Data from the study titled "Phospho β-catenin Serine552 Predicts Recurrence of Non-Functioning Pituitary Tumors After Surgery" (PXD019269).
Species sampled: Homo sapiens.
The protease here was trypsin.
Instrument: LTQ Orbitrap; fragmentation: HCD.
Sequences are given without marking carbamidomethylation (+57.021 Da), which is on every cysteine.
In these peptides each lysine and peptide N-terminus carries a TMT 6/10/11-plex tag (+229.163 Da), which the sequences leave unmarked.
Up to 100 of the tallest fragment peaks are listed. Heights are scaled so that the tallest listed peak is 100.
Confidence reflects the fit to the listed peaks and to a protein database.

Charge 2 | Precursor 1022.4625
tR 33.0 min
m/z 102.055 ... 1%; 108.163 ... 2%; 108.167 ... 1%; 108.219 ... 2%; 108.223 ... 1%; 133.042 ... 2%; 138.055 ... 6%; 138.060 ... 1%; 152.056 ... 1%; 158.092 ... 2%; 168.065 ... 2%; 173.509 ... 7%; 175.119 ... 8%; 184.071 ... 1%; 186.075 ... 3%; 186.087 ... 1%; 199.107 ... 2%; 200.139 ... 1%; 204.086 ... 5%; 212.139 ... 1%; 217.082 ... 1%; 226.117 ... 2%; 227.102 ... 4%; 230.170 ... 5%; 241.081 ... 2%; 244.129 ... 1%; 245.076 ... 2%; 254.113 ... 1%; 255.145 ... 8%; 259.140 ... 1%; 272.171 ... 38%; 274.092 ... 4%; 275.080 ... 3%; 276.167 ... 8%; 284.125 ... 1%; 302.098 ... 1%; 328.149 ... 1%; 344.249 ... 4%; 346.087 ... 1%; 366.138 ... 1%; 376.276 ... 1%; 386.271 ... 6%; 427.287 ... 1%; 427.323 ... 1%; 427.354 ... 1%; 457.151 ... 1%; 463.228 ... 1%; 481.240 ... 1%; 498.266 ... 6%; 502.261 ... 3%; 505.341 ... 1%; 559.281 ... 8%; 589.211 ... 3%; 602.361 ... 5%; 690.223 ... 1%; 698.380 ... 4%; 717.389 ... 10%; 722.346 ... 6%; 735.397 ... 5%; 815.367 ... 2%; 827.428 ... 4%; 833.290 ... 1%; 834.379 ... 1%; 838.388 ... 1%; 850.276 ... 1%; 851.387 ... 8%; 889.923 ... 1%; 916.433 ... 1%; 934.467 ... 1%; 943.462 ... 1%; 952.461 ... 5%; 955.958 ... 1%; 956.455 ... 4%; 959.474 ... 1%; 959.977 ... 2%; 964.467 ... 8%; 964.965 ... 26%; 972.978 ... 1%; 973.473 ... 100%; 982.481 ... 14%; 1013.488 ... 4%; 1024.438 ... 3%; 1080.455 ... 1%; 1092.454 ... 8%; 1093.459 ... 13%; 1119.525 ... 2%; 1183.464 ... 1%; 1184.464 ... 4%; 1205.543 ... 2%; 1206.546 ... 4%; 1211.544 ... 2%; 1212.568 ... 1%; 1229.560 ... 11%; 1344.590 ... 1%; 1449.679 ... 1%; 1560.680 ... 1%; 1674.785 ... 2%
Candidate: RFS(+79.97)DSEGEETVPEPR (0.99)
Monoisotopic mass: 2042.9149 Da
Precursor error: -2.2 ppm
Intensity explained: 50%
Bond coverage: 9 of 14
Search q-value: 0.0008
Source protein: Battenin (CLN3, Q13286)
Species: Homo sapiens
Residues the ladder does not order: F2-S3, S5-E6, G7-E8, T10-V11, P12-E13
What each peak is:
  102.055 imm. E
  158.092 y1-NH3
  175.119 y1
  199.107 int(PE-CO)
  217.082 int(SE)
  227.102 int(PE)
  230.170 cleaved tag
  255.145 y2-NH3
  272.171 y2
  386.271 b1
  481.240 y4-NH3
  498.266 y4
  505.341 a2
  602.361 b3-H3PO4
  698.380 y6
  717.389 b4-H3PO4
  815.367 b4
  827.428 y7
  973.473 precursor-H3PO4++
  1013.488 y9
  1119.525 b8-H3PO4
  1211.544 y11-H2O
  1229.560 y11
  1344.590 y12
  1560.680 y14-H3PO4
  1674.785 b13-H3PO4